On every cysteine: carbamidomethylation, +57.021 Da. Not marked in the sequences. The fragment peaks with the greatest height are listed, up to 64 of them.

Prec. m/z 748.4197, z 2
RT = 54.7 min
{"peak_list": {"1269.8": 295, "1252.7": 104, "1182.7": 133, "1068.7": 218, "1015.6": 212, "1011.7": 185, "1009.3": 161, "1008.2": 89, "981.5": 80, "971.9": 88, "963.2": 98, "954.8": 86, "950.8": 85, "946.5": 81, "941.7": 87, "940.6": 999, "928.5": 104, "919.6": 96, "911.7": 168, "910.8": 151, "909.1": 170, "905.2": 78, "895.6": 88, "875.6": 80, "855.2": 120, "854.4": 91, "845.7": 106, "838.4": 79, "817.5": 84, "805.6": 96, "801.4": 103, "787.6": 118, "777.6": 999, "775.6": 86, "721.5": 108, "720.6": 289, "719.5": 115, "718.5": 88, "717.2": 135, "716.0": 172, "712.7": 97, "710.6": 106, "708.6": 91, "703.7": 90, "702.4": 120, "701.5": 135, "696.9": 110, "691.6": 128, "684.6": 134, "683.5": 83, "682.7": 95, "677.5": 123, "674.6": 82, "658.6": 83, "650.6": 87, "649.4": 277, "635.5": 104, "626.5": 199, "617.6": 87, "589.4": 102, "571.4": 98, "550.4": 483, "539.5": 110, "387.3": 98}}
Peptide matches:
  LISNGAYGAVYLVR (firm, 99%)
Modifications: none | Calculated monoisotopic mass: 1494.8195 Da | Precursor mass error: +3.6 ppm | Explained intensity: 49% | Order not fixed by the main ion series: L12-R14
Marked peaks: 387.3 y3 | 550.4 y4 | 649.4 y5 | 720.6 y6 | 777.6 y7 | 940.6 y8 | 1011.7 y9 | 1068.7 y10 | 1182.7 y11 | 1269.8 y12 | 635.5 y12++ | 719.5 b7 | 946.5 b10 | 1252.7 y12-NH3 | 701.5 b7-H2O | 650.6 y5 M+1 | 721.5 y6 M+1 | 941.7 y8 M+1

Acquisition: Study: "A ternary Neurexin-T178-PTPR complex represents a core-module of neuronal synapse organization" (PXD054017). Species listed for the study: Mus musculus and Rattus norvegicus. The sample: material: brain membrane fraction; treatment: control IgG affinity purification; method: Orbitrap Elite, CID top10. Protease: trypsin. Fragmentation technique: CID. Fragment tolerance: 0.5 m/z.